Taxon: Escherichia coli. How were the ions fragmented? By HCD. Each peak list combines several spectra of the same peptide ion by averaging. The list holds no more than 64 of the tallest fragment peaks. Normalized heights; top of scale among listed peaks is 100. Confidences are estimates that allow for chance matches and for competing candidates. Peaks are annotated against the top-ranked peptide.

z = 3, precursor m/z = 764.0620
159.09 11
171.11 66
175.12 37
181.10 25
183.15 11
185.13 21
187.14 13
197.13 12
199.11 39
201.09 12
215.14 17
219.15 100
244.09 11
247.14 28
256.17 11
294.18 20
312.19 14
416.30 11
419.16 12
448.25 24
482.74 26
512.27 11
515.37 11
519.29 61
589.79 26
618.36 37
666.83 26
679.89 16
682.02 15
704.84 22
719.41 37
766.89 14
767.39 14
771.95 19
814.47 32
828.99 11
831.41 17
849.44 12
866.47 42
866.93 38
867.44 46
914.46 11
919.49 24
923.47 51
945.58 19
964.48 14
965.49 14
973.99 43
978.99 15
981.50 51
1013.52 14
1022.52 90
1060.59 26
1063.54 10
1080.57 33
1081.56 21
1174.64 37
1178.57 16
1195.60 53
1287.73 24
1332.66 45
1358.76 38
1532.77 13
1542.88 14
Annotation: {"y1 +R": 175.12, "y4 +TTA": 448.25, "y5 +A": 519.29, "y6 +V": 618.36, "y7 +T": 719.41, "y8 +F": 866.47, "y9 +D": 981.50, "y10 +V": 1080.57, "y11 +D": 1195.60, "y12 +H": 1332.66, "y12^2": 666.83, "y14 +SL": 1532.77, "y14^2": 766.89, "y15^2 +E": 831.41, "y16^2 +A": 866.93, "y17^2 +L": 923.47, "y18^2 +T": 973.99, "y19^2 +P": 1022.52, "y19^3": 682.02, "b2 +VF": 247.14, "y8-NH3": 849.44, "y9-NH3": 964.48, "y9-NH3^2": 482.74, "y10-NH3": 1063.54, "y11-NH3": 1178.57, "y11-NH3^2": 589.79, "y17-H2O^2": 914.46, "y18-NH3^2": 965.49, "y19-H2O^2": 1013.52, "a2": 219.15, "internal VA": 171.11, "internal PT-H2O": 181.10, "internal LA": 185.13, "internal TL-CO": 187.14, "internal TL-H2O": 197.13, "internal PT": 199.11, "internal AE": 201.09, "internal TL": 215.14, "internal PTL-H2O": 294.18, "internal PTL": 312.19, "internal PTLAE": 512.27, "y14^2+i": 767.39, "y16^2+i": 867.44, "y10+i": 1081.56}
Peptide: VFPTLAESLHDVDFTVATTAR (prob. 0.99)
Chemical formula: C103H160N26O33 | Share of listed intensity explained: 78% | Protein match: Uncharacterized tRNA/rRNA methyltransferase LasT (lasT, P37005) | Species: Escherichia coli